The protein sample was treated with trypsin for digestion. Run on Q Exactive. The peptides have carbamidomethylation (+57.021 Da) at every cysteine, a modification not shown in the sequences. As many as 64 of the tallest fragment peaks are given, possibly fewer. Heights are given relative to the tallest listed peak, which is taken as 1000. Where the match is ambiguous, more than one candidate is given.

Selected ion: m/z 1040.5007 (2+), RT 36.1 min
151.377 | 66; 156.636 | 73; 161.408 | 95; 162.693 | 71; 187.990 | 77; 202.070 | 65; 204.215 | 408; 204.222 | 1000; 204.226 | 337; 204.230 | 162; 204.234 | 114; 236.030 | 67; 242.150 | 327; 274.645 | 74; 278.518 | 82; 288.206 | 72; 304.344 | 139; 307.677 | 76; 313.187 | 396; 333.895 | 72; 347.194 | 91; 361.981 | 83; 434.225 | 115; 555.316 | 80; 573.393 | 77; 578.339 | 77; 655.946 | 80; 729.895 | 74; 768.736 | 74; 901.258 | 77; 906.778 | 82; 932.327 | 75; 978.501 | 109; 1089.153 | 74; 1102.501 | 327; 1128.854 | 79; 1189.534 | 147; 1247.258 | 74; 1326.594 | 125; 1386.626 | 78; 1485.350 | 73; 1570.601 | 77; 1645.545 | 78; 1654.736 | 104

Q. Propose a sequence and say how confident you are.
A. LQAIEAQHSPAENEQSAEK
ID confidence: very high, 99%

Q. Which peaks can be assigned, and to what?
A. 347.194 y3, 434.225 y4, 1102.501 y10, 1189.534 y11, 1326.594 y12, 1654.736 y15, 242.150 b2, 313.187 b3, 555.316 b5, 978.501 b9

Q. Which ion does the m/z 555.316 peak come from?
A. The peak at m/z 555.316 belongs to b5, i.e. the first 5 residues (LQAIE), charge 1+.